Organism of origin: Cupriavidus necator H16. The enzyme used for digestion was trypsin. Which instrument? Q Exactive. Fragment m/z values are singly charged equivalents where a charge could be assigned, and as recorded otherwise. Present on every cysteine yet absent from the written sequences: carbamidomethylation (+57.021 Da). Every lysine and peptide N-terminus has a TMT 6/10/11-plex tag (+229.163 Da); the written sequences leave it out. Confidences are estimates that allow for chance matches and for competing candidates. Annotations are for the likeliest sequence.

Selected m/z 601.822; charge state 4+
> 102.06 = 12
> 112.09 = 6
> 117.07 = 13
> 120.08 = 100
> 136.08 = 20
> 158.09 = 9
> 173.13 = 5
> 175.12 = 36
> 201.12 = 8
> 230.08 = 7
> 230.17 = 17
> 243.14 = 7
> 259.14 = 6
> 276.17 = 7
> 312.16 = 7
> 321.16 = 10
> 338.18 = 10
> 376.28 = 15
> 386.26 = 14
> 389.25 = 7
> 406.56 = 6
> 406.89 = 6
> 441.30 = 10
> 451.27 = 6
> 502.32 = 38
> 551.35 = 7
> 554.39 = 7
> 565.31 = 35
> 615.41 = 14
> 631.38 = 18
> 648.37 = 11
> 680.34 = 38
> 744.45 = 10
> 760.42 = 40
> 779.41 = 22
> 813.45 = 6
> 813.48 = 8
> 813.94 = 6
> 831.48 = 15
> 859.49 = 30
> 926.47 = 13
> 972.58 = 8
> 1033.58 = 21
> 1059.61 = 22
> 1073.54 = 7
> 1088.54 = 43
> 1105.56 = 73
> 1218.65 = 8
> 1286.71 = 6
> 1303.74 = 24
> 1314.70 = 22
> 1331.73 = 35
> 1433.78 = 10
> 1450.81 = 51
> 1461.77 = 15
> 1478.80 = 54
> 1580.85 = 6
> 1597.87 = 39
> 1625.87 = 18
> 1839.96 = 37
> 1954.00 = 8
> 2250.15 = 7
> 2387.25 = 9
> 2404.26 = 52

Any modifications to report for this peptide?
Modifications to report: none.

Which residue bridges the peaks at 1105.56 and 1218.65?
They sit 113.09 apart, and that matches leucine or isoleucine (L/I) (residue mass 113.08).

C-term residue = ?
Residue: arginine (R).

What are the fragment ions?
175.12 is y(1) +R, 338.18 is y(2) +Y, 451.27 is y(3) +I, 565.31 is y(4) +N, 680.34 is y(5) +D, 779.41 is y(6) +V, 926.47 is y(7) +F, 1073.54 is y(8) +F, 648.37 is b(3) +FRD, 1105.56 is b(7), 1218.65 is b(8) +I, 406.89 is b(8)(3+), 1331.73 is b(9) +L, 1478.80 is b(10) +F, 1625.87 is b(11) +F, 813.45 is b(11)(2+), 1839.96 is b(13) +VD, 1954.00 is b(14) +N, 158.09 is y(1)-17, 321.16 is y(2)-17, 1088.54 is b(7)-17, 1314.70 is b(9)-17, 1461.77 is b(10)-17, 1303.74 is a(9), 1450.81 is a(10), 1597.87 is a(11), 2404.26 is parent, 230.08 is int DN, 102.06 is imm E, 112.09 is imm R-17, 120.08 is imm F, 136.08 is imm Y, 230.17 is tag ion

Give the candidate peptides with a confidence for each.
FRDEGRDILFFVDNIYR
Certainty: firm

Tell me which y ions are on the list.
y1, y2, y3, y4, y5, y6, y7 and y8.

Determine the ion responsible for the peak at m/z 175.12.
You are looking at y(1) at m/z 175.12, which corresponds to the last residue (R), charge 1+.

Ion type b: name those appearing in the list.
b3, b7, b8, b9, b10, b11, b13 and b14.